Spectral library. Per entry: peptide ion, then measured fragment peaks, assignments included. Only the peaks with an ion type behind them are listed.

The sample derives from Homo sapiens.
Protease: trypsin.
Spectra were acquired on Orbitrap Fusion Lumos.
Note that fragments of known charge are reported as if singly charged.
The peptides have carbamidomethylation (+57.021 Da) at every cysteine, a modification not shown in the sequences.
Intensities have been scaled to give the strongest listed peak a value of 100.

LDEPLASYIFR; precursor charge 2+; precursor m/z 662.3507
120.081/11 [immonium F]
229.118/15 [b2+]
245.076/9 [int. DE]
358.160/11 [b3+]
483.773/36 [y8++]
685.367/18 [y5+]
756.403/43 [y6+]
869.491/17 [y7+]
966.535/100 [y8+]
1095.582/15 [y9+]
ID confidence: near certain, 99%

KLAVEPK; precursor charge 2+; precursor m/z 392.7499
129.102/87 [y1-H2O+]
130.086/19 [y1-NH3+]
143.118/7 [int. AV-CO]
147.113/34 [y1+]
171.113/4 [int. AV]
224.176/4 [b2-H2O+]
225.160/6 [b2-NH3+]
226.155/13 [y2-H2O+]
242.186/5 [b2+]
244.165/100 [y2+]
284.196/4 [int. LAV]
300.155/4 [int. AVE]
355.197/18 [y3-H2O+]
373.208/5 [y3+]
412.292/4 [b4+]
472.277/9 [y4+]
513.341/5 [a5+]
524.305/8 [b5-NH3+]
541.334/17 [b5+]
543.314/72 [y5+]
656.397/69 [y6+]
ID confidence: near certain, 99%